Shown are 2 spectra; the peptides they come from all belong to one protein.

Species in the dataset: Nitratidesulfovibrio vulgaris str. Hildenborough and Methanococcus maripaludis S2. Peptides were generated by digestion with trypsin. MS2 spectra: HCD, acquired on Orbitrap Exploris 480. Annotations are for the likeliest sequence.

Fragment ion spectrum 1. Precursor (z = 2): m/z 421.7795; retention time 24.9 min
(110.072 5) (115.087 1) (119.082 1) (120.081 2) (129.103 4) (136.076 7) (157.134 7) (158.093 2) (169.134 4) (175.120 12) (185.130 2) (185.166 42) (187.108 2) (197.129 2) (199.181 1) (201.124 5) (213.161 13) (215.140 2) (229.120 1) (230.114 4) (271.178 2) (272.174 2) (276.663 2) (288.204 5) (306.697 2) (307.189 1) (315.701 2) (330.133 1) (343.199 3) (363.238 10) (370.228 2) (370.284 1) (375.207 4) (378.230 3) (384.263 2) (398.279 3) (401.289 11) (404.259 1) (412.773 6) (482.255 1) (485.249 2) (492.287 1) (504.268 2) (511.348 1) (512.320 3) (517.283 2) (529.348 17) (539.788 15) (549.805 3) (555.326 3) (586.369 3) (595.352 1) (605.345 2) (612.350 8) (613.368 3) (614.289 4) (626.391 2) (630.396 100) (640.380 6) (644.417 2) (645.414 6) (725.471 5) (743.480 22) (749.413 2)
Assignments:
mz,ion
630.40,y5
185.17,a2
743.48,y6
529.35,y4
213.16,b2
175.12,y1
401.29,y3
363.24,y6-H2O^2
412.77,prec-H2O^2
725.47,y6-H2O
288.20,y2
230.11,internal-TQ
343.20,internal-LTQ
512.32,y4-NH3
613.37,y5-NH3
271.18,y2-NH3
215.14,internal-LT
315.70,y5^2
384.26,y3-NH3
158.09,y1-NH3
197.13,internal-LT-H2O
306.70,y5-H2O^2
307.19,y5-NH3^2
Ranking:
1. VLTQLLR (secure, 99%)
Probably co-isolated: KVGLLDVDVHGPSVPR/4 at m/z 422.75, with y2 272.17, b4 398.28, y5 555.33, y6 612.35, b6 626.39, y7 749.41

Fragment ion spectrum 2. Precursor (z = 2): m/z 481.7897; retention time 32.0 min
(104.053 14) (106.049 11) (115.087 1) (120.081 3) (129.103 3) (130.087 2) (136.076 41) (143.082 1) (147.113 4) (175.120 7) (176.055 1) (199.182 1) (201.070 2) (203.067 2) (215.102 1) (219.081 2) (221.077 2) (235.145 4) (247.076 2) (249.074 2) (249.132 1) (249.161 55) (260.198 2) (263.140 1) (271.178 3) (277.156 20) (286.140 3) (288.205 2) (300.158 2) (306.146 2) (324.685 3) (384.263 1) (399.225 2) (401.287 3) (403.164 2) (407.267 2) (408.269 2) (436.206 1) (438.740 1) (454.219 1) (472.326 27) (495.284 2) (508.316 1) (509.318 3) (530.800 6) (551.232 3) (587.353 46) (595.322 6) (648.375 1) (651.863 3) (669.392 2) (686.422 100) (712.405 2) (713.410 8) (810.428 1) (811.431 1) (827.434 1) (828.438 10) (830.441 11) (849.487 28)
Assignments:
mz,ion
686.42,y6
249.16,a2
587.35,y5
136.08,Y immonium
849.49,y7
472.33,y4
277.16,b2
175.12,y1
235.15,internal-YV-CO
286.14,internal-VDA
401.29,y3
271.18,y2-NH3
300.16,internal-DAL
288.21,y2
399.23,internal-VDAL
669.39,y6-NH3
263.14,internal-YV
215.10,internal-VD
384.26,y3-NH3
Ranking:
1. LYVDALLR (secure, 99%)

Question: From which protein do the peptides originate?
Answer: Heat-inducible transcription repressor HrcA (hrcA, Q72DW6, Nitratidesulfovibrio vulgaris).

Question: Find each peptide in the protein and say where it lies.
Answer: LYVDALLR (75-82), VLTQLLR (343-349).

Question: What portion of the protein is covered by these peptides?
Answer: Covered: 15 of 355 residues = 4%.